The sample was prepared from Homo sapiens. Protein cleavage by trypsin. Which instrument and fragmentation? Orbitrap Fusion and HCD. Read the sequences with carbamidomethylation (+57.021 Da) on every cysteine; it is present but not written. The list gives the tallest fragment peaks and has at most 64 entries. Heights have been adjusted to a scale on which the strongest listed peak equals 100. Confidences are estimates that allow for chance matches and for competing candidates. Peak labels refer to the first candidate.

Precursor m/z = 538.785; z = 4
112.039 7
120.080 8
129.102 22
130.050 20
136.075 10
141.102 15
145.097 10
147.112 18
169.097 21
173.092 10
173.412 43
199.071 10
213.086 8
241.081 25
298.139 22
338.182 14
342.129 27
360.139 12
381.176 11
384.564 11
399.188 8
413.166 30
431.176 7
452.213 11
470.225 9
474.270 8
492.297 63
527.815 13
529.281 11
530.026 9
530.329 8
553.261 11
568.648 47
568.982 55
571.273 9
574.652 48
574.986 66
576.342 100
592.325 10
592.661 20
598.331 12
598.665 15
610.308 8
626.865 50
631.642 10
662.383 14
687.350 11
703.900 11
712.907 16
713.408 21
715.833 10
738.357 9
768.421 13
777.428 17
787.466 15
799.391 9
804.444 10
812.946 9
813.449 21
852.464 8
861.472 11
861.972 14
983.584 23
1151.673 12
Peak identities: {"y11²⁺": 576.34, "y17³⁺ 13C": 574.99, "y9²⁺": 492.30, "y12²⁺": 626.87, "y17³⁺": 574.65, "b4-H2O": 413.17, "b3-H2O": 342.13, "b2-H2O": 241.08, "y9": 983.58, "y1-H2O": 129.10, "int(PAE)": 298.14, "y14²⁺ 13C": 713.41, "int(AP)": 169.10, "b1": 130.05, "y1": 147.11, "y15²⁺": 777.43, "y14²⁺": 712.91, "y7": 787.47, "y18³⁺ 13C": 598.67, "int(AP-CO)": 141.10, "y17²⁺ 13C": 861.97, "y13²⁺": 662.38, "y15-H2O²⁺": 768.42, "y10²⁺": 527.82, "b3": 360.14, "y18³⁺": 598.33, "y11": 1151.67, "y11³⁺": 384.56, "y17²⁺": 861.47, "y14-H2O²⁺": 703.90, "int(TA)": 173.09, "int(TA-CO)": 145.10, "int(PAETA)": 470.23, "y16²⁺": 812.95, "int(PAETAT)": 571.27, "int(ETAP)": 399.19, "y5": 530.33, "y17-H2O²⁺": 852.46, "b4": 431.18}
Rank 1: [Acetyl]-SETAPAETATPAPVEKSPAKK
Confidence: 99%
Mods: acetylation on the N-terminus
Formula: C93H154N24O34
Theoretical neutral mass: 2151.1059 Da
Share of listed intensity explained: 69%
Cleavages seen: 14 of 20
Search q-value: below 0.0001
Measured neutral mass: 2151.111 Da